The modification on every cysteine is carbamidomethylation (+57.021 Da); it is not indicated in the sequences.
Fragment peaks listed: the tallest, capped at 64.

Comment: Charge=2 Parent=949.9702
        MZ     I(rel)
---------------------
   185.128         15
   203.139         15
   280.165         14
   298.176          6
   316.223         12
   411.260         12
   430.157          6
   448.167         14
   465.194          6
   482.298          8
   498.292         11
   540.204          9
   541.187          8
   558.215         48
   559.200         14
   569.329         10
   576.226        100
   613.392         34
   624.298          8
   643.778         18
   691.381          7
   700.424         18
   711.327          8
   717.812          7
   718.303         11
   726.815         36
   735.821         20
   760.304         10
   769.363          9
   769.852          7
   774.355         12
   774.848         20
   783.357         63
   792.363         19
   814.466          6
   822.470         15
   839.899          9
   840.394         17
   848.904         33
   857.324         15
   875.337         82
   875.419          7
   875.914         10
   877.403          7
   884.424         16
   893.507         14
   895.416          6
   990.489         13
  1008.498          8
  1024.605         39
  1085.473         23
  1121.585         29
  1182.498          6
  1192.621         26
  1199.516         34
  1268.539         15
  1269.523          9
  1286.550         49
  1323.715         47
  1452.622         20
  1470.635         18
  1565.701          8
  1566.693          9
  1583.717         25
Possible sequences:
1. TSGSDQPSDPLNSPSLLAL, 0.99
Mass error: -0.6 ppm | Neutral mass: 1897.926 Da
Fragment ions:
576.23: b6+
875.34: b9+
1286.55: b13+
558.22: b6-H2O+
1323.72: y13+
1024.61: y10+
1199.52: b12+
613.39: y6+
1583.72: b16+
1085.47: b11+
1452.62: b15-H2O+
700.42: y7+
1470.64: b15+
1268.54: b13-H2O+
203.14: y2+
185.13: y2-H2O+
857.32: b9-H2O+
280.17: internal PSL-H2O
448.17: b5+
559.20: b6-NH3+
316.22: y3+
411.26: internal PSLL
760.30: b8+
1566.69: b16-NH3+
1269.52: b13-NH3+
482.30: internal PSLLA
624.30: internal PSDPLN
1565.70: b16-H2O+
814.47: y8+
298.18: internal PSL
430.16: b5-H2O+
1182.50: b12-NH3+

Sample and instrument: The technique used to fragment the peptides was HCD. Sample: chemically synthesised peptides.